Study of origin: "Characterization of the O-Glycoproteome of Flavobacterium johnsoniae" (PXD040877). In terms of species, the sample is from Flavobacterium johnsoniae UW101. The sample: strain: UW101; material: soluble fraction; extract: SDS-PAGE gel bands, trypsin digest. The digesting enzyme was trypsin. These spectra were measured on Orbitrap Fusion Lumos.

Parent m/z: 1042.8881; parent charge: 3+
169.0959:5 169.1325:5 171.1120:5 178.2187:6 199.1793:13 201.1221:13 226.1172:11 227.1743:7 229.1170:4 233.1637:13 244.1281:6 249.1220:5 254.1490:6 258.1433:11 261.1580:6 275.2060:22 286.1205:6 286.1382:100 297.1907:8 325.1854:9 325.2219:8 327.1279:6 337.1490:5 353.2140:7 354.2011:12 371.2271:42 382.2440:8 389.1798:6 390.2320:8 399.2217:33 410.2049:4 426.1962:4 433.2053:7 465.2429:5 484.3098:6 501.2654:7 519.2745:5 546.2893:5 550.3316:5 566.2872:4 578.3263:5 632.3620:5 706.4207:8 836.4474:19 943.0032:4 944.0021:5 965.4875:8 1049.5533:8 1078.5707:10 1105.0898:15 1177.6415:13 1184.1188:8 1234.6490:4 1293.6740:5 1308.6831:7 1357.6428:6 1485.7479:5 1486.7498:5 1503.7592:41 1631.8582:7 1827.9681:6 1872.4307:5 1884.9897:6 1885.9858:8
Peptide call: IGDIIFTGTPAGVGPVKPNDVLEGFLEDKK, very high, 98%
Mods: none
Calculated mass: 3125.6649 Da
Error: -7.2 ppm
Share of listed intensity explained: 80%
Bond coverage: 18 of 29
Protein match: Fumarylacetoacetate (FAA) hydrolase (Fjoh_4986, A5F9Y5)
Precursor neutral mass: 3125.642 Da
Residues the ladder does not order: I1-G2, I5-F6, G8-T9, P10-V13, P15-V16, P18-D20, G24-F25
Peak identities: [(286.1382, "b3"), (371.2271, "a4"), (1503.7592, "y13"), (399.2217, "b4"), (275.2060, "y2"), (836.4474, "y7"), (1105.0898, "y21^2"), (1177.6415, "y10"), (201.1221, "int. DI-CO"), (233.1637, "int. IF-CO"), (199.1793, "int. II-CO"), (258.1433, "a3"), (226.1172, "int. PAG"), (1078.5707, "y9"), (325.1854, "int. PAGV"), (390.2320, "y3"), (965.4875, "y8"), (1885.9858, "y17 13C"), (325.2219, "int. PVK"), (1184.1188, "y23^2"), (382.2440, "int. GPVK"), (1631.8582, "y14"), (227.1743, "int. II"), (501.2654, "y4-H2O"), (353.2140, "int. VGPV"), (261.1580, "int. IF"), (1827.9681, "y16"), (327.1279, "int. PND"), (244.1281, "int. DK"), (1884.9897, "y17"), (254.1490, "int. VGP"), (1486.7498, "y13-H2O 13C"), (171.1120, "b2"), (632.3620, "y5"), (249.1220, "int. FT"), (169.0959, "int. PA"), (1485.7479, "y13-H2O"), (519.2745, "y4"), (426.1962, "int. PNDV"), (1234.6490, "y24^2"), (943.0032, "y17^2"), (229.1170, "int. DI")]